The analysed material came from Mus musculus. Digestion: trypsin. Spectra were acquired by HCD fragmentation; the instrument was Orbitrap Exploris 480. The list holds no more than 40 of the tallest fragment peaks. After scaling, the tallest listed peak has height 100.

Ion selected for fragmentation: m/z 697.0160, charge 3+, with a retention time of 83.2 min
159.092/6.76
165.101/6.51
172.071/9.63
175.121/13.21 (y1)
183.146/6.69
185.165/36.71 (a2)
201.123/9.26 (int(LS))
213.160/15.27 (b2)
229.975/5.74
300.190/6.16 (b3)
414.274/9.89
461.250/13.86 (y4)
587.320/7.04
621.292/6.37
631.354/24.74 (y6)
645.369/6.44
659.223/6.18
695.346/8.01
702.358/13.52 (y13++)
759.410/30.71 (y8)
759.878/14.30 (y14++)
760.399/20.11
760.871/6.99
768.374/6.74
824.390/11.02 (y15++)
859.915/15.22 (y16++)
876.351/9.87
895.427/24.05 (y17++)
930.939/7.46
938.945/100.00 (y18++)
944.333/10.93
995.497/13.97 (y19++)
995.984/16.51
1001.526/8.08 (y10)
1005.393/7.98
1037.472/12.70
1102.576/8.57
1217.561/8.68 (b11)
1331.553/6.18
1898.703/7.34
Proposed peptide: VLSAAEDRMDELGAGIAQSR - 99%
PTMs: none | Error: -0.4 ppm | Backbone bonds with an ion: 13 of 19 | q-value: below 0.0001 | Neutral mass: 2088.026 Da | Order taken from the database: R8-D10, G13-A14, G15-I16, A17-S19